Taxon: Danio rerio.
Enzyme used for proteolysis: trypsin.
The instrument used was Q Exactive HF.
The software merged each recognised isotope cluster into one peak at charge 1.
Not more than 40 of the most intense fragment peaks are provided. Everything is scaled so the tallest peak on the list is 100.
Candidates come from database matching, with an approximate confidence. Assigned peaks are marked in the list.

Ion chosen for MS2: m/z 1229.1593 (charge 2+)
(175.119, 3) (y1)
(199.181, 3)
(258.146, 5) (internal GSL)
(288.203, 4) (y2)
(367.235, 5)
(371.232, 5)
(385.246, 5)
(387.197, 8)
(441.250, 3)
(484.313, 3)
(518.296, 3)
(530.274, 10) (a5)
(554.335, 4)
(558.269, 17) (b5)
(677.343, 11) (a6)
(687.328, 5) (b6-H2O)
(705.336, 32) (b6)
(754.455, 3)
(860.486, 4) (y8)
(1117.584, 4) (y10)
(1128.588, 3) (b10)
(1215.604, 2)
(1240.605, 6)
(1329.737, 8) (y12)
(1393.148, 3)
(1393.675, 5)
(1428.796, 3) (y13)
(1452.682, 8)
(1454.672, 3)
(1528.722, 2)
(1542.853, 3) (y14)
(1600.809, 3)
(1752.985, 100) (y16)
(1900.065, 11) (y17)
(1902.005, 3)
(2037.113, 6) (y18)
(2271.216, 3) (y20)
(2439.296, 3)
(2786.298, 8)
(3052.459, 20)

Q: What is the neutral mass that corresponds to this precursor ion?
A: It is 2456.304 Da, since (m/z − 1.00728) × 2 gives that value.

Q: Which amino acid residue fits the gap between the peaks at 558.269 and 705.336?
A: The spacing of 147.067 matches phenylalanine (F), whose residue mass is 147.068.

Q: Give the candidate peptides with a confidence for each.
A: SVYAHFPINVVIQESGSLVEIR - confident, 98%